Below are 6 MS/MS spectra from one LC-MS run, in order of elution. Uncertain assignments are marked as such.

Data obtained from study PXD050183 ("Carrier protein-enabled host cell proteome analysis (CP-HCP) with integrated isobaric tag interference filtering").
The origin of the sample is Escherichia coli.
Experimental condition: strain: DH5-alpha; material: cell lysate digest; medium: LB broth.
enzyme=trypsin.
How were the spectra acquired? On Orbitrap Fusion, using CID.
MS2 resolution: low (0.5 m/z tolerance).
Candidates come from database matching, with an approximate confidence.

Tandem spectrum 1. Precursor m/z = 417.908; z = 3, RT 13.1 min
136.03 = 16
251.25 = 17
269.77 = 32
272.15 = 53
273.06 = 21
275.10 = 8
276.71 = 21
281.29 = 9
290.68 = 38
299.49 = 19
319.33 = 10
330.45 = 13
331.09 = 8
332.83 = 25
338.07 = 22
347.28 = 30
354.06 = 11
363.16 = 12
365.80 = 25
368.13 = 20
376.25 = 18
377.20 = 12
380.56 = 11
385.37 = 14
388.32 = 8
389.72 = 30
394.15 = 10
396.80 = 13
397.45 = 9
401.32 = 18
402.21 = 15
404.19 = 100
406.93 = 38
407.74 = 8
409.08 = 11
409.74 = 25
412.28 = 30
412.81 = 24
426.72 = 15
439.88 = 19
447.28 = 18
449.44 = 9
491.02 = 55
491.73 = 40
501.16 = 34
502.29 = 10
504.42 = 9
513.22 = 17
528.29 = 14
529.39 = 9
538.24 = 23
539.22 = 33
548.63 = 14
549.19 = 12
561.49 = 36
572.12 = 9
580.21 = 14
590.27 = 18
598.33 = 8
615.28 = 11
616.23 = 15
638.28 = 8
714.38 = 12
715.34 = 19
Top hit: [TMT6plex]-ANISVHEPR (possible, 55%) / other (possible, 45%)
Fragment assignments:
136.03 = 16 [?]
251.25 = 17 [?]
269.77 = 32 [y4++]
272.15 = 53 [y2]
273.06 = 21 [?]
275.10 = 8 [?]
276.71 = 21 [?]
281.29 = 9 [?]
290.68 = 38 [?]
299.49 = 19 [?]
319.33 = 10 [y5++]
330.45 = 13 [?]
331.09 = 8 [?]
332.83 = 25 [?]
338.07 = 22 [?]
347.28 = 30 [?]
354.06 = 11 [?]
363.16 = 12 [?]
365.80 = 25 [?]
368.13 = 20 [?]
376.25 = 18 [?]
377.20 = 12 [?]
380.56 = 11 [?]
385.37 = 14 [?]
388.32 = 8 [?]
389.72 = 30 [?]
394.15 = 10 [?]
396.80 = 13 [?]
397.45 = 9 [?]
401.32 = 18 [y3]
402.21 = 15 [?]
404.19 = 100 [?]
406.93 = 38 [?]
407.74 = 8 [?]
409.08 = 11 [?]
409.74 = 25 [?]
412.28 = 30 [p-H2O+++]
412.81 = 24 [?]
426.72 = 15 [?]
439.88 = 19 [?]
447.28 = 18 [?]
449.44 = 9 [?]
491.02 = 55 [b7++]
491.73 = 40 [?]
501.16 = 34 [?]
502.29 = 10 [?]
504.42 = 9 [?]
513.22 = 17 [?]
528.29 = 14 [b3]
529.39 = 9 [?]
538.24 = 23 [y4]
539.22 = 33 [b8++]
548.63 = 14 [?]
549.19 = 12 [?]
561.49 = 36 [?]
572.12 = 9 [?]
580.21 = 14 [?]
590.27 = 18 [?]
598.33 = 8 [?]
615.28 = 11 [b4]
616.23 = 15 [?]
638.28 = 8 [?]
714.38 = 12 [b5]
715.34 = 19 [?]

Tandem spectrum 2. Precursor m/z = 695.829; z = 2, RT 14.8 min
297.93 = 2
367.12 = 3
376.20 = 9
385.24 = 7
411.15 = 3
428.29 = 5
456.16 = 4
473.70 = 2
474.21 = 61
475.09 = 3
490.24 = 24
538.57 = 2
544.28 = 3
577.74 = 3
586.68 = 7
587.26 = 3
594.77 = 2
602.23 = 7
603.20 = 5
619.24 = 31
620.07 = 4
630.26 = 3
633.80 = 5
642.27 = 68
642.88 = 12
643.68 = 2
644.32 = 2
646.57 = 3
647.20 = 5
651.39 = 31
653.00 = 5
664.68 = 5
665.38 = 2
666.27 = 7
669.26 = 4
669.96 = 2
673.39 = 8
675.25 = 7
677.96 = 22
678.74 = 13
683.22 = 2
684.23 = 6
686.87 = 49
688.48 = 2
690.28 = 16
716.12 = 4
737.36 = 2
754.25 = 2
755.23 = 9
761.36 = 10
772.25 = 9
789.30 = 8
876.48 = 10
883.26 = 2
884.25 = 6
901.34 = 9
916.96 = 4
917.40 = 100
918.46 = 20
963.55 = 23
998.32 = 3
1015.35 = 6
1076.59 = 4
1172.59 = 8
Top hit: [TMT6plex]-ENAMNQPGTEA (likely, 80%) / other (unlikely, 20%)
Fragment assignments:
297.93 = 2 [?]
367.12 = 3 [?]
376.20 = 9 [?]
385.24 = 7 [?]
411.15 = 3 [?]
428.29 = 5 [?]
456.16 = 4 [?]
473.70 = 2 [?]
474.21 = 61 [y5]
475.09 = 3 [y5 isotope]
490.24 = 24 [?]
538.57 = 2 [?]
544.28 = 3 [b3]
577.74 = 3 [?]
586.68 = 7 [?]
587.26 = 3 [?]
594.77 = 2 [?]
602.23 = 7 [y6]
603.20 = 5 [?]
619.24 = 31 [?]
620.07 = 4 [?]
630.26 = 3 [?]
633.80 = 5 [?]
642.27 = 68 [?]
642.88 = 12 [?]
643.68 = 2 [?]
644.32 = 2 [?]
646.57 = 3 [?]
647.20 = 5 [?]
651.39 = 31 [?]
653.00 = 5 [?]
664.68 = 5 [?]
665.38 = 2 [?]
666.27 = 7 [?]
669.26 = 4 [?]
669.96 = 2 [?]
673.39 = 8 [?]
675.25 = 7 [b4]
677.96 = 22 [?]
678.74 = 13 [?]
683.22 = 2 [?]
684.23 = 6 [?]
686.87 = 49 [p-H2O++]
688.48 = 2 [?]
690.28 = 16 [?]
716.12 = 4 [?]
737.36 = 2 [?]
754.25 = 2 [?]
755.23 = 9 [?]
761.36 = 10 [a5]
772.25 = 9 [b5-NH3]
789.30 = 8 [b5]
876.48 = 10 [?]
883.26 = 2 [?]
884.25 = 6 [?]
901.34 = 9 [y9-NH3]
916.96 = 4 [?]
917.40 = 100 [b6]
918.46 = 20 [?]
963.55 = 23 [?]
998.32 = 3 [?]
1015.35 = 6 [y10-NH3]
1076.59 = 4 [?]
1172.59 = 8 [b9]

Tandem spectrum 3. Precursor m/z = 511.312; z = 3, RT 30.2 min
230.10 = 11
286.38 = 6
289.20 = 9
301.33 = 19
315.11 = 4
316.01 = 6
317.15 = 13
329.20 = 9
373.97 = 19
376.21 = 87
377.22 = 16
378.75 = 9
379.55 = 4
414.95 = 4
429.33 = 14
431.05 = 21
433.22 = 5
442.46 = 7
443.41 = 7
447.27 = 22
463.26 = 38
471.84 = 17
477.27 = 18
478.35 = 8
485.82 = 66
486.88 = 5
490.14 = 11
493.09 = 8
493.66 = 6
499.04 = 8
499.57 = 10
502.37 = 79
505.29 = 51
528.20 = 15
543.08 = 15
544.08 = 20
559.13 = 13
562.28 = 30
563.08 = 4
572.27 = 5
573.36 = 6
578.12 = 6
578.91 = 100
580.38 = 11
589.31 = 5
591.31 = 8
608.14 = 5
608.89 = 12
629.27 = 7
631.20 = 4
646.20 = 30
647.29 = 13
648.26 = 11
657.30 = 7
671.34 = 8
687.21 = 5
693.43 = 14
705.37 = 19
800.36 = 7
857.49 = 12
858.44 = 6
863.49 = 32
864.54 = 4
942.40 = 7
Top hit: [TMT6plex]-NALEVEGLTK[TMT6plex] (probable, 90%)
Formula: C62[13C]8H120N14[15N]2O21; Monoisotopic mass: 1530.9023 Da; Cleavages seen: 8 of 9; Protein's organism: Escherichia coli; Order not fixed by the main ion series: N1-A2
Fragment assignments:
230.10 = 11 [?]
286.38 = 6 [?]
289.20 = 9 [?]
301.33 = 19 [?]
315.11 = 4 [?]
316.01 = 6 [?]
317.15 = 13 [?]
329.20 = 9 [?]
373.97 = 19 [?]
376.21 = 87 [y1]
377.22 = 16 [y1 isotope]
378.75 = 9 [b5++]
379.55 = 4 [?]
414.95 = 4 [?]
429.33 = 14 [y6-H2O++]
431.05 = 21 [?]
433.22 = 5 [?]
442.46 = 7 [?]
443.41 = 7 [b6++]
447.27 = 22 [?]
463.26 = 38 [?]
471.84 = 17 [b7++]
477.27 = 18 [y2]
478.35 = 8 [y2 isotope]
485.82 = 66 [?]
486.88 = 5 [?]
490.14 = 11 [?]
493.09 = 8 [?]
493.66 = 6 [?]
499.04 = 8 [?]
499.57 = 10 [?]
502.37 = 79 [y7++]
505.29 = 51 [p-H2O+++]
528.20 = 15 [b3 or b8++]
543.08 = 15 [?]
544.08 = 20 [?]
559.13 = 13 [y8++]
562.28 = 30 [?]
563.08 = 4 [?]
572.27 = 5 [y3-H2O]
573.36 = 6 [y3-NH3]
578.12 = 6 [?]
578.91 = 100 [b9++]
580.38 = 11 [?]
589.31 = 5 [?]
591.31 = 8 [?]
608.14 = 5 [?]
608.89 = 12 [?]
629.27 = 7 [?]
631.20 = 4 [?]
646.20 = 30 [?]
647.29 = 13 [?]
648.26 = 11 [?]
657.30 = 7 [b4]
671.34 = 8 [?]
687.21 = 5 [?]
693.43 = 14 [?]
705.37 = 19 [?]
800.36 = 7 [?]
857.49 = 12 [?]
858.44 = 6 [?]
863.49 = 32 [?]
864.54 = 4 [?]
942.40 = 7 [b7]

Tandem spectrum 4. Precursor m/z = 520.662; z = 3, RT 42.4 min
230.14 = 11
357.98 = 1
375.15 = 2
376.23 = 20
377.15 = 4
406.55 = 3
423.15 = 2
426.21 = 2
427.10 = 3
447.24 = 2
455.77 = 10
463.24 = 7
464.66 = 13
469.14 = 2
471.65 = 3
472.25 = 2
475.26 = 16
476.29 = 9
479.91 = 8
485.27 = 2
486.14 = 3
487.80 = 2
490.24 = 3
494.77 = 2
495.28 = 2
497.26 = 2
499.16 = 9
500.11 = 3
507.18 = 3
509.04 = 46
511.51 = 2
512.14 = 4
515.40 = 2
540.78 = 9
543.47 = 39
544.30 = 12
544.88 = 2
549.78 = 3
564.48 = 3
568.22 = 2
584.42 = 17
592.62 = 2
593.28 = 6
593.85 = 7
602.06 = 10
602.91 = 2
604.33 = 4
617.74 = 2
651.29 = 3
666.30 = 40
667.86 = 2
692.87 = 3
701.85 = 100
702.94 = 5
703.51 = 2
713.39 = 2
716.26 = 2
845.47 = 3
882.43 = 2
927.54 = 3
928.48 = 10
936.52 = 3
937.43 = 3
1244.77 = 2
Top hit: [TMT6plex]-QK[TMT6plex]PDGTVK[TMT6plex] (possible, 60%) / other (possible, 40%)
Fragment assignments:
230.14 = 11 [?]
357.98 = 1 [?]
375.15 = 2 [?]
376.23 = 20 [y1]
377.15 = 4 [y1 isotope]
406.55 = 3 [?]
423.15 = 2 [?]
426.21 = 2 [?]
427.10 = 3 [?]
447.24 = 2 [?]
455.77 = 10 [b4-NH3++ or b4-H2O++]
463.24 = 7 [?]
464.66 = 13 [b4++]
469.14 = 2 [?]
471.65 = 3 [?]
472.25 = 2 [?]
475.26 = 16 [y2]
476.29 = 9 [?]
479.91 = 8 [?]
485.27 = 2 [?]
486.14 = 3 [?]
487.80 = 2 [?]
490.24 = 3 [?]
494.77 = 2 [?]
495.28 = 2 [?]
497.26 = 2 [?]
499.16 = 9 [?]
500.11 = 3 [?]
507.18 = 3 [?]
509.04 = 46 [?]
511.51 = 2 [?]
512.14 = 4 [?]
515.40 = 2 [?]
540.78 = 9 [?]
543.47 = 39 [b6++]
544.30 = 12 [?]
544.88 = 2 [?]
549.78 = 3 [?]
564.48 = 3 [?]
568.22 = 2 [?]
584.42 = 17 [?]
592.62 = 2 [?]
593.28 = 6 [?]
593.85 = 7 [?]
602.06 = 10 [y7++]
602.91 = 2 [?]
604.33 = 4 [?]
617.74 = 2 [?]
651.29 = 3 [?]
666.30 = 40 [?]
667.86 = 2 [?]
692.87 = 3 [?]
701.85 = 100 [?]
702.94 = 5 [?]
703.51 = 2 [?]
713.39 = 2 [?]
716.26 = 2 [?]
845.47 = 3 [y6]
882.43 = 2 [?]
927.54 = 3 [b4]
928.48 = 10 [?]
936.52 = 3 [?]
937.43 = 3 [?]
1244.77 = 2 [?]

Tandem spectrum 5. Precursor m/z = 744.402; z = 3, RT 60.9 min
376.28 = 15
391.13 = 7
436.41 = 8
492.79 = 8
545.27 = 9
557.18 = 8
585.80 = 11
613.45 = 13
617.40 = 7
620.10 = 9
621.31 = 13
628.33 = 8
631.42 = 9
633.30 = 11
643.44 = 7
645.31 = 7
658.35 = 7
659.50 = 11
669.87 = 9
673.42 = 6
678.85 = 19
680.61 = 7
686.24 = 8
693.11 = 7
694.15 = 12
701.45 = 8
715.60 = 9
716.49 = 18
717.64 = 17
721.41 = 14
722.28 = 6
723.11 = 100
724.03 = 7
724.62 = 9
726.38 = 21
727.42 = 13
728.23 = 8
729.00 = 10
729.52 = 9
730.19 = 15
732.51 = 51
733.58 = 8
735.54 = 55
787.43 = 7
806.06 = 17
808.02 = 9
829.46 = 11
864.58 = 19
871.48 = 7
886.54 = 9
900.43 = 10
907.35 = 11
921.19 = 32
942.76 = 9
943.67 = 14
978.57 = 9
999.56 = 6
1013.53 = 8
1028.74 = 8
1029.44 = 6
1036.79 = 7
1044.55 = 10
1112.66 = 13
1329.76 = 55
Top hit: [TMT6plex]-HYVELLEGTNTQLLDTR (likely, 80%) / other (unlikely, 20%)
Fragment assignments:
376.28 = 15 [?]
391.13 = 7 [y3]
436.41 = 8 [b5++]
492.79 = 8 [b6++]
545.27 = 9 [?]
557.18 = 8 [?]
585.80 = 11 [b8++]
613.45 = 13 [?]
617.40 = 7 [y5]
620.10 = 9 [?]
621.31 = 13 [?]
628.33 = 8 [?]
631.42 = 9 [?]
633.30 = 11 [?]
643.44 = 7 [?]
645.31 = 7 [?]
658.35 = 7 [?]
659.50 = 11 [?]
669.87 = 9 [?]
673.42 = 6 [?]
678.85 = 19 [?]
680.61 = 7 [?]
686.24 = 8 [?]
693.11 = 7 [?]
694.15 = 12 [?]
701.45 = 8 [?]
715.60 = 9 [?]
716.49 = 18 [?]
717.64 = 17 [?]
721.41 = 14 [?]
722.28 = 6 [?]
723.11 = 100 [?]
724.03 = 7 [?]
724.62 = 9 [?]
726.38 = 21 [?]
727.42 = 13 [?]
728.23 = 8 [?]
729.00 = 10 [?]
729.52 = 9 [?]
730.19 = 15 [?]
732.51 = 51 [?]
733.58 = 8 [?]
735.54 = 55 [?]
787.43 = 7 [?]
806.06 = 17 [?]
808.02 = 9 [b12++]
829.46 = 11 [y7-NH3]
864.58 = 19 [b13++]
871.48 = 7 [b5]
886.54 = 9 [?]
900.43 = 10 [?]
907.35 = 11 [?]
921.19 = 32 [b14++]
942.76 = 9 [?]
943.67 = 14 [?]
978.57 = 9 [b15++]
999.56 = 6 [?]
1013.53 = 8 [?]
1028.74 = 8 [?]
1029.44 = 6 [?]
1036.79 = 7 [?]
1044.55 = 10 [?]
1112.66 = 13 [?]
1329.76 = 55 [?]

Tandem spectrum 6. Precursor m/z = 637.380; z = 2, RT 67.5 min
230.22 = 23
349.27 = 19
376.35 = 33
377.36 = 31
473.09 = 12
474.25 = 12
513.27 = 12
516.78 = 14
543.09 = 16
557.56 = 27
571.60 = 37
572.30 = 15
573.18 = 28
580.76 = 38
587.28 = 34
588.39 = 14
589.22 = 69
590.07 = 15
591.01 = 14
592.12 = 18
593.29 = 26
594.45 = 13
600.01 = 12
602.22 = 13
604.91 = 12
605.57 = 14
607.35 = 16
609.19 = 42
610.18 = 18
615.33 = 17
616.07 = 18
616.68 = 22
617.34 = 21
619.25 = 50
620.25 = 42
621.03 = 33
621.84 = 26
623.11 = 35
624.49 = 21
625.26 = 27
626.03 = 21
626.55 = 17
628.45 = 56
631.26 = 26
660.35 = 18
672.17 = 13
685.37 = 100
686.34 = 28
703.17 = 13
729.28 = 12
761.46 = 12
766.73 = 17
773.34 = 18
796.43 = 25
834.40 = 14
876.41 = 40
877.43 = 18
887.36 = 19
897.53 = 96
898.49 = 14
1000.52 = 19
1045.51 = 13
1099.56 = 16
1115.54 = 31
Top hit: [TMT6plex]-FPDAINLVR (probable, 90%)
Formula: C56[13C]4H97N14[15N]O15; Monoisotopic mass: 1272.7393 Da; Cleavages seen: 7 of 8; Protein's organism: Escherichia coli; Order not fixed by the main ion series: P2-D3
Fragment assignments:
230.22 = 23 [?]
349.27 = 19 [a1]
376.35 = 33 [?]
377.36 = 31 [?]
473.09 = 12 [?]
474.25 = 12 [?]
513.27 = 12 [?]
516.78 = 14 [?]
543.09 = 16 [?]
557.56 = 27 [?]
571.60 = 37 [?]
572.30 = 15 [?]
573.18 = 28 [?]
580.76 = 38 [?]
587.28 = 34 [?]
588.39 = 14 [?]
589.22 = 69 [b3]
590.07 = 15 [b3 isotope]
591.01 = 14 [?]
592.12 = 18 [?]
593.29 = 26 [?]
594.45 = 13 [?]
600.01 = 12 [?]
602.22 = 13 [?]
604.91 = 12 [?]
605.57 = 14 [?]
607.35 = 16 [?]
609.19 = 42 [?]
610.18 = 18 [?]
615.33 = 17 [?]
616.07 = 18 [?]
616.68 = 22 [?]
617.34 = 21 [?]
619.25 = 50 [?]
620.25 = 42 [?]
621.03 = 33 [?]
621.84 = 26 [?]
623.11 = 35 [?]
624.49 = 21 [?]
625.26 = 27 [?]
626.03 = 21 [?]
626.55 = 17 [?]
628.45 = 56 [p-H2O++]
631.26 = 26 [?]
660.35 = 18 [b4]
672.17 = 13 [?]
685.37 = 100 [y6]
686.34 = 28 [y6 isotope]
703.17 = 13 [?]
729.28 = 12 [?]
761.46 = 12 [?]
766.73 = 17 [?]
773.34 = 18 [b5]
796.43 = 25 [?]
834.40 = 14 [?]
876.41 = 40 [?]
877.43 = 18 [?]
887.36 = 19 [b6]
897.53 = 96 [y8]
898.49 = 14 [y8 isotope]
1000.52 = 19 [b7]
1045.51 = 13 [?]
1099.56 = 16 [b8]
1115.54 = 31 [?]